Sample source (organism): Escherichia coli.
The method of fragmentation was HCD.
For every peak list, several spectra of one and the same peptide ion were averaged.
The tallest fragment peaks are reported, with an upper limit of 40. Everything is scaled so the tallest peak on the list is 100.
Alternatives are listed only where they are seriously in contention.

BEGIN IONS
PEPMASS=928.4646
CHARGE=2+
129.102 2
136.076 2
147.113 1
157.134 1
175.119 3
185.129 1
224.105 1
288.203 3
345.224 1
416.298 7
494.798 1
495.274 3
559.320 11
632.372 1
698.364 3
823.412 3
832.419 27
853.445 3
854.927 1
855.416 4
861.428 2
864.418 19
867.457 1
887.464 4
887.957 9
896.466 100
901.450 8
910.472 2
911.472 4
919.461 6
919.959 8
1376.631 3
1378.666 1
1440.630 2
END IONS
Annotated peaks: 129.102 is y1-H2O | 136.076 is Y immonium | 147.113 is y1 | 157.134 is a2 | 185.129 is b2 | 416.298 is y3 | 494.798 is y8++ | 559.320 is y9++ | 632.372 is y5 | 698.364 is y11++ | 855.416 is b14++ | 896.466 is precursor-CH4SO++ | 919.461 is precursor-H2O++ | 919.959 is precursor-NH3++ | 1376.631 is b12-CH4SO | 1440.630 is b12
Candidate: ALM[Oxidation]EYDESLRSELRK
ID confidence: confident
Modified residues: oxidation on M3
Molecular formula: C78H130N22O28S
Matched intensity: 62%
Bonds covered: 7 of 14
Species: Escherichia coli
Residues the ladder does not order: A1-L2, M3-E4, Y5-D6, S8-R10, S11-E12, L13-R14